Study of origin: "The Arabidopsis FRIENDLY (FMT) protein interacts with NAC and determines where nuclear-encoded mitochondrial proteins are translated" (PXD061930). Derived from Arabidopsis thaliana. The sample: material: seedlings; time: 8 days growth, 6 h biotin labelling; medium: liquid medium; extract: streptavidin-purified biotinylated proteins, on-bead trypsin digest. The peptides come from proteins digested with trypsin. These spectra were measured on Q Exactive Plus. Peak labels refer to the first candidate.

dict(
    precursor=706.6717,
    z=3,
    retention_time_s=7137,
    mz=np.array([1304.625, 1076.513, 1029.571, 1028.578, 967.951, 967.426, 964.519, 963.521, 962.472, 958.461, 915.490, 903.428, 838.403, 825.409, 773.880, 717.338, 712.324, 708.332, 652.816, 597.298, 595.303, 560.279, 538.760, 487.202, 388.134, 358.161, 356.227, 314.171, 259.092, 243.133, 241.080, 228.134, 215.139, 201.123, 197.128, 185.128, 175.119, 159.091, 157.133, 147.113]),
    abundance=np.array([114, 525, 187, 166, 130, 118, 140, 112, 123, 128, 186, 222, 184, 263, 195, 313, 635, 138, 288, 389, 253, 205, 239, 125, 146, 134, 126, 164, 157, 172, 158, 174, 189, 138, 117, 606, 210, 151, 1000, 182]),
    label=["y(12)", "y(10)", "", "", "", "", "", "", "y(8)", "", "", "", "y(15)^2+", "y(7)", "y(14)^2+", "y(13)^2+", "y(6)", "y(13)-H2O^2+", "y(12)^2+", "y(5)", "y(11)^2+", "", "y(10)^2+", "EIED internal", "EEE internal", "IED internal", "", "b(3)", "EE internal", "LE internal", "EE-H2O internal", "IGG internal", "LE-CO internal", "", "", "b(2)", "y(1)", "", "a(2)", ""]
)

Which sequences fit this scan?
* ALEEEIEDIGGHLN(deam)AYTSR, high, 99%

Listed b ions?
b2 and b3.